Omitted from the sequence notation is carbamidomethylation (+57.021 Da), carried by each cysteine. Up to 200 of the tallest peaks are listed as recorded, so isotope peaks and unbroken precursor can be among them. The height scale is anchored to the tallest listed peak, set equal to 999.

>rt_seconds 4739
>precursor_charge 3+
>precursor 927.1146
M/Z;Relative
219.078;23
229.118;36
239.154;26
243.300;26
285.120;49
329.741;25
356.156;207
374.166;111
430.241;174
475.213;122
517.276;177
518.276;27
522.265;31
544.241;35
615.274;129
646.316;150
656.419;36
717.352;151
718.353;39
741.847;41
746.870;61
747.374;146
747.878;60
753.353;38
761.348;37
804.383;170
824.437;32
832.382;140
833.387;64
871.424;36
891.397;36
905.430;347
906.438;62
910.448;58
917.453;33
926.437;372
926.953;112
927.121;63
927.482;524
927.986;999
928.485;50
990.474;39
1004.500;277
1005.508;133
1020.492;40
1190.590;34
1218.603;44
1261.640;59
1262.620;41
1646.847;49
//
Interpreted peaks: 430.241 is y4 | 517.276 is y5 | 646.316 is y6 | 717.352 is y7 | 804.383 is y8 | 905.430 is y9 | 1004.500 is y10 | 1190.590 is y12 | 1261.640 is y13 | 917.453 is y19(2+) | 374.166 is b4 | 475.213 is b5 | 761.348 is b8 | 832.382 is b9 | 285.120 is b3-H2O | 356.156 is b4-H2O | 544.241 is b6-H2O | 615.274 is b7-H2O | 927.121 is precursor(3+) | 518.276 is y5 M+1 | 718.353 is y7 M+1 | 833.387 is b9 M+1 | 906.438 is y9 M+1 | 1005.508 is y10 M+1
Assignment: [Carbamyl]-GTTATSAQANSTPTSVASVVTSAESPASR (0.99)
Mods: carbamylation on the N-terminus; Molecular formula: C111H187N35O48; Theoretical neutral mass: 2778.3268 Da; Precursor mass error: -1.7 ppm; Matched intensity: 48%; Protein's organism: Homo sapiens; Order taken from the database: G1-A4, S6-Q8, S11-V16, S18-V19, P26-R29

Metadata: Sample source (organism): Homo sapiens. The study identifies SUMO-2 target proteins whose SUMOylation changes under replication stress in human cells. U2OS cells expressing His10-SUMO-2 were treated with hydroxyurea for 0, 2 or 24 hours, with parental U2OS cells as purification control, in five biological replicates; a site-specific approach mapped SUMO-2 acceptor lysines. Sample details: strain: U2OS; treatment: hydroxyurea; time: 2 h; extract: His10-SUMO-2 conjugate purification (denaturing). Protease used: trypsin. Fragmentation: HCD.